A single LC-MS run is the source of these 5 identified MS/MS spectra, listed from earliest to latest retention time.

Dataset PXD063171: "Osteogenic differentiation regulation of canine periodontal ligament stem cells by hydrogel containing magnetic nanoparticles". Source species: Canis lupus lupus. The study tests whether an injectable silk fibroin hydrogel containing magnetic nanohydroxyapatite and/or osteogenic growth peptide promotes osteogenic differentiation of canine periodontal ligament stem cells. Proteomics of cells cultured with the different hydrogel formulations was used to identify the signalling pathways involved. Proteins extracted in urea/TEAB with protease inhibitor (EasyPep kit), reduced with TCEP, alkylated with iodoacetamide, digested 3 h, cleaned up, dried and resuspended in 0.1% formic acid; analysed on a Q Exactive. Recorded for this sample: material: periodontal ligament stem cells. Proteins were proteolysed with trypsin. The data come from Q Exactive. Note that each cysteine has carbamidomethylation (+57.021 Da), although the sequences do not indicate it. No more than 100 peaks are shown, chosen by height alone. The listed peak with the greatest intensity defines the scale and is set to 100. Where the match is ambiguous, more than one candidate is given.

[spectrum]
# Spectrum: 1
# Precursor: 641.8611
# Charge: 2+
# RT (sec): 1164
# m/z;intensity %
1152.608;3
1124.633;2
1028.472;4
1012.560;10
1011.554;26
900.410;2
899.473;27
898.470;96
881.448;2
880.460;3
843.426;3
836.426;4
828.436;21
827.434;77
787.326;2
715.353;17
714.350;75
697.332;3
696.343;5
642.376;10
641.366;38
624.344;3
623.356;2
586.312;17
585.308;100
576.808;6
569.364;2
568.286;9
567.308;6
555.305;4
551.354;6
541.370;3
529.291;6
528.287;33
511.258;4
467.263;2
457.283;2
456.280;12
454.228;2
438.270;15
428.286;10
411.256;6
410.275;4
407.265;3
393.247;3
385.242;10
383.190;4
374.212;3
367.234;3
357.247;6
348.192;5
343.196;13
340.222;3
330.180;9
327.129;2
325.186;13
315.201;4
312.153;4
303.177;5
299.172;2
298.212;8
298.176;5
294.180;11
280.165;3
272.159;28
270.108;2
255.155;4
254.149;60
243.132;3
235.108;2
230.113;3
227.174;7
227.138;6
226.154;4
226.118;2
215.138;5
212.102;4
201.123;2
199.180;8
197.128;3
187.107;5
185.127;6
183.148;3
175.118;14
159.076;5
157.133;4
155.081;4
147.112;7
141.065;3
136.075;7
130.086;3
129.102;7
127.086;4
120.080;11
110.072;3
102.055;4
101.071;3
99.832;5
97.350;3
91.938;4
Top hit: GTLLALEGPGAQR, almost certain
Chemical formula: C55H95N17O18
Backbone bonds with an ion: 10 of 12
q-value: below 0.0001
Residues whose order the peaks leave open: G1-T2, P9-G10
Labelled peaks:
101.07: Imm-Q
102.06: Imm-E
127.09: internal GP-CO
141.07: b2-H2O
155.08: internal GP
157.13: internal LA-CO
159.08: b2
175.12: y1
185.13: internal LA
197.13: internal TL-H2O
199.18: internal LL-CO
212.10: internal GPG
215.14: internal TL
226.12: internal PGA
227.17: internal LL
243.13: internal LE
254.15: b3-H2O
272.16: b3
298.21: internal LLA
303.18: y2
357.25: a4
367.23: b4-H2O
374.21: y3
385.24: b4
428.29: a5
438.27: b5-H2O
456.28: b5
457.28: b5+i
511.26: y5-NH3
528.29: y5
529.29: y5+i
541.37: a6
551.35: b6-H2O
568.29: y6-NH3
569.36: b6
585.31: y6
586.31: y6+i
696.34: y7-H2O
714.35: y7
715.35: y7+i
827.43: y8
828.44: y8+i
880.46: y9-H2O
881.45: y9-NH3
898.47: y9
899.47: y9+i
1011.55: y10
1012.56: y10+i
1124.63: y11

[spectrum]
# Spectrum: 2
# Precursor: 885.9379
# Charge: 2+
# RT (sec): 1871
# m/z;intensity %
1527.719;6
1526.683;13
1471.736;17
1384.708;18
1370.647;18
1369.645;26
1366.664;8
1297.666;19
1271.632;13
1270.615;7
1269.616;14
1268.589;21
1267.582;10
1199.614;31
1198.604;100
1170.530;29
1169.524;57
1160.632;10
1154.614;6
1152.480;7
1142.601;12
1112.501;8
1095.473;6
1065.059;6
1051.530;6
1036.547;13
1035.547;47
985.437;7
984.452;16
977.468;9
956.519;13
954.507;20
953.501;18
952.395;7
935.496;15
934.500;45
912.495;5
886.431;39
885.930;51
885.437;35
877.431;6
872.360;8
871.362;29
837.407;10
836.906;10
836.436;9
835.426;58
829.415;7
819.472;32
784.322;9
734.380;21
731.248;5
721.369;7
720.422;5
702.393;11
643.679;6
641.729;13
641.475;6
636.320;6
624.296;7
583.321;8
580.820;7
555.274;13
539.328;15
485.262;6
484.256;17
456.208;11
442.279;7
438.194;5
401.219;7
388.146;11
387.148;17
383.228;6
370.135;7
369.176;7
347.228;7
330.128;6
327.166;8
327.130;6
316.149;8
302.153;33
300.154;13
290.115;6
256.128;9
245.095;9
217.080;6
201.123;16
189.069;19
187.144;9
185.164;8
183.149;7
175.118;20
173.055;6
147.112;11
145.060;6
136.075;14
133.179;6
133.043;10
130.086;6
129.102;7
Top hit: (ac)-ASEGLEGEHPSVTLFR, highly likely
Chemical formula: C77H119N21O27
Backbone bonds with an ion: 8 of 15
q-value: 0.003
Residues whose order the peaks leave open: S2-E3, G7-E8, P10-F15
Labelled peaks:
175.12: y1
330.13: b3
387.15: b4
636.32: y11²⁺
721.37: y13²⁺
819.47: y7
829.42: y15²⁺
877.43: p-NH3²⁺
885.93: p²⁺
886.43: p²⁺+i
952.40: b9
956.52: y8
1142.60: y10
1271.63: y11
1384.71: y12
Likely interfering peptide: GMLVTVGQLSCYDQAK (2+), giving y1 147.11, b2 189.07, b3 302.15, b4 401.22, y5 624.30, y6 784.32, y7 871.36, y9 1112.50, y10 1169.52, y11 1268.59

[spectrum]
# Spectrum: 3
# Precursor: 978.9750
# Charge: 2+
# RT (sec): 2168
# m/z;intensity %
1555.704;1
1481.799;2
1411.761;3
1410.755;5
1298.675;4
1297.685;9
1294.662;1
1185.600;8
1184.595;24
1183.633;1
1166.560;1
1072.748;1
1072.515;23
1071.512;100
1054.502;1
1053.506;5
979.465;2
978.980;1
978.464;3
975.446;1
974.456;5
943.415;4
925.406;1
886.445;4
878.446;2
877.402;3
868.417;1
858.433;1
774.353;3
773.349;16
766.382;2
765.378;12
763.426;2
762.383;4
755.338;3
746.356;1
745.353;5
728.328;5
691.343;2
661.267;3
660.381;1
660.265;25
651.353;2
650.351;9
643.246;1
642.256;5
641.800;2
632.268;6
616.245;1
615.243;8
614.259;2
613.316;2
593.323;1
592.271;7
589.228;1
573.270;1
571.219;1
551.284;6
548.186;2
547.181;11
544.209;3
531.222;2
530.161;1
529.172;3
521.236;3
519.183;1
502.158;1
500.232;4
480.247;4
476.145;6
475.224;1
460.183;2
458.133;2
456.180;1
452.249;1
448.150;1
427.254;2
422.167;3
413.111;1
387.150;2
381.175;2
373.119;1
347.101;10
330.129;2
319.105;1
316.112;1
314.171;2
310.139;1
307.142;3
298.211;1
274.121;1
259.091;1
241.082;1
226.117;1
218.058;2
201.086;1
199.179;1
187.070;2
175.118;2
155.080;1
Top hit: CGEEALIIPPDAVAVDCK, almost certain
Chemical formula: C83H137N21O29S2
Backbone bonds with an ion: 15 of 17
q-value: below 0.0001
Residues whose order the peaks leave open: C1-G2, C17-K18
Labelled peaks:
187.07: internal GE
201.09: internal EA
218.06: b2
241.08: internal EE-H2O
259.09: internal EE
298.21: internal ALI
307.14: y2
310.14: internal PPD
314.17: internal EAL
316.11: internal GEE
319.11: a3
330.13: internal EEA
347.10: b3
381.18: internal PPDA
387.15: internal GEEA
422.17: y3
427.25: internal EALI
448.15: a4
458.13: b4-H2O
476.15: b4
480.25: internal PPDAV
519.18: a5
521.24: y4
529.17: b5-H2O
547.18: b5
548.19: b5+i
551.28: internal PPDAVA
592.27: y5
632.27: a6
642.26: b6-H2O
660.27: b6
661.27: b6+i
691.34: y6
745.35: y7-NH3
746.36: y7-NH3+i
755.34: b7-H2O
762.38: y7
773.35: b7
774.35: b7+i
858.43: a8
868.42: b8-H2O
877.40: y8
886.45: b8
974.46: y9
1053.51: y10-H2O
1054.50: y10-H2O+i
1071.51: y10
1072.52: y10+i
1184.60: y11
1185.60: y11+i
1297.69: y12
1410.76: y13
1411.76: y13+i
1481.80: y14

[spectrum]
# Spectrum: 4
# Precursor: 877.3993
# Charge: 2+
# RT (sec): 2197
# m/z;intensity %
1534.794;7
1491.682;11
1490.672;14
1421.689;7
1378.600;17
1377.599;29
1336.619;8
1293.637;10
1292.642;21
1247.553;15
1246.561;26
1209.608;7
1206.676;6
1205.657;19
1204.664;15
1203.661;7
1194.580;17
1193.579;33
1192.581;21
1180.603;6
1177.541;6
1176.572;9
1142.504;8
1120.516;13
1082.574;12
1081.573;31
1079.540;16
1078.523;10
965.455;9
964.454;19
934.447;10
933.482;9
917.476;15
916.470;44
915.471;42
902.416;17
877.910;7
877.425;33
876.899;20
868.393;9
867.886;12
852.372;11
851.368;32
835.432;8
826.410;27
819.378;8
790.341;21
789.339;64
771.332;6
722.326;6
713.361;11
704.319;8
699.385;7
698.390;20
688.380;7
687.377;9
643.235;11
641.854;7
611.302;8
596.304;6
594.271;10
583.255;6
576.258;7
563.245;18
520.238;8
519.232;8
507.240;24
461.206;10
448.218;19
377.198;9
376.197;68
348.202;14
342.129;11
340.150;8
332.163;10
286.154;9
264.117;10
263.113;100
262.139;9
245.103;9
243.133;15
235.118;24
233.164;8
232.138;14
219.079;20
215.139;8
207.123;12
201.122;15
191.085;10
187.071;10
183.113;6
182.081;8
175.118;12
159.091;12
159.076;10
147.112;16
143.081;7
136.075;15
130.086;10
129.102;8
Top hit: ASMSLSGYMPPLCDPK, highly likely
Chemical formula: C75H120N18O24S3
Backbone bonds with an ion: 5 of 15
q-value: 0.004
Residues whose order the peaks leave open: A1-S2, M3-S6, Y8-M9, P10-P15
Labelled peaks:
129.10: y1-H2O
130.09: y1-NH3
136.08: Imm-Y
147.11: y1
159.08: b2
826.41: y7
1120.52: y9
1177.54: y10
1246.56: y11-H2O
1377.60: b13-H2O
1378.60: b13-H2O+i
Likely interfering peptide: SMLEVNYPMENGIVR (2+), giving y1 175.12, b2 219.08, b3 332.16, b4 461.21, y6 687.38, y8 915.47, y10 1192.58

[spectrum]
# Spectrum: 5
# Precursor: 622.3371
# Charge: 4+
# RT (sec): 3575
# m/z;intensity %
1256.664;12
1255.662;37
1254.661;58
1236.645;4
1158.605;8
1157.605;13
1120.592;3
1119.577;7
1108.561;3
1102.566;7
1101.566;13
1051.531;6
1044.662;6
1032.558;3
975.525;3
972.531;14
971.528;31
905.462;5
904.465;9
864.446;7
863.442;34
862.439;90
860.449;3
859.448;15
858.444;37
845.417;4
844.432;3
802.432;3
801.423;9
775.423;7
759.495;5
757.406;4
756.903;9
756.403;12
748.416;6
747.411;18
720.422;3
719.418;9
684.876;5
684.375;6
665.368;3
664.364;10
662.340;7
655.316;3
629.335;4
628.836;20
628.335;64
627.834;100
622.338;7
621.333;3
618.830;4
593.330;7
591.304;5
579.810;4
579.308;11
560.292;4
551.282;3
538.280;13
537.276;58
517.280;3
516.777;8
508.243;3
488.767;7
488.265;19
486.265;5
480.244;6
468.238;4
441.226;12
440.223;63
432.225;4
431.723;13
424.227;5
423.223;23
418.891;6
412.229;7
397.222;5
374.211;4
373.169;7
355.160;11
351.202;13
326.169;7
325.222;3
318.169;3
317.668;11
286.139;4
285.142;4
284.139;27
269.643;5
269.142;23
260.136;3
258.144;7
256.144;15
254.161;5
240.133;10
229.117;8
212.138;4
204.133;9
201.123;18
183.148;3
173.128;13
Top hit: RPGEPPLDLGSIPWLGHALEFGK, almost certain
Chemical formula: C116H176N30O31
Backbone bonds with an ion: 19 of 22
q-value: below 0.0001
Residues whose order the peaks leave open: R1-P2, G3-E4, G22-K23
Labelled peaks:
173.13: internal SI-CO
201.12: internal SI
204.13: y2
229.12: internal LD
240.13: internal LGS-H2O
254.16: b2
256.14: internal PW-CO
258.14: internal LGS
260.14: b5-H2O²⁺
269.14: b5²⁺
269.64: b5²⁺+i
284.14: internal PW
285.14: internal PW+i
286.14: internal DLG
317.67: b6²⁺
318.17: b6²⁺+i
326.17: internal PLD
351.20: y3
373.17: internal DLGS
374.21: b7²⁺
397.22: internal IPW
412.23: a4
418.89: y11³⁺
423.22: internal PPLD
424.23: internal PPLD+i
431.72: b8²⁺
432.23: b8²⁺+i
440.22: b4
441.23: b4+i
480.24: y4
486.27: y9²⁺
488.27: b9²⁺
488.77: b9²⁺+i
516.78: b10²⁺
517.28: b10²⁺+i
537.28: b5
538.28: b5+i
551.28: b11-H2O²⁺
560.29: b11²⁺
579.31: y10²⁺
579.81: y10²⁺+i
591.30: internal PWLGH
593.33: y5
618.83: y11-H2O²⁺
622.34: p⁴⁺
627.83: y11²⁺
628.34: y11²⁺+i
628.84: y11²⁺+2i
629.34: y11²⁺+3i
662.34: internal PWLGHA
664.36: y6
665.37: y6+i
684.38: y12²⁺
684.88: y12²⁺+i
719.42: a7
720.42: a7+i
747.41: b7
748.42: b7+i
756.40: y14²⁺
756.90: y14²⁺+i
757.41: y14²⁺+2i
801.42: y7
802.43: y7+i
844.43: b8-H2O
845.42: b8-NH3
858.44: y8
859.45: y8+i
860.45: y8+2i
862.44: b8
863.44: b8+i
864.45: b8+2i
971.53: y9
972.53: y9+i
975.53: b9
1101.57: b11-H2O
1102.57: b11-H2O+i
1108.56: y21-NH3²⁺
1119.58: b11
1157.61: y10
1158.61: y10+i
1236.65: y11-H2O
1254.66: y11
1255.66: y11+i
1256.66: y11+2i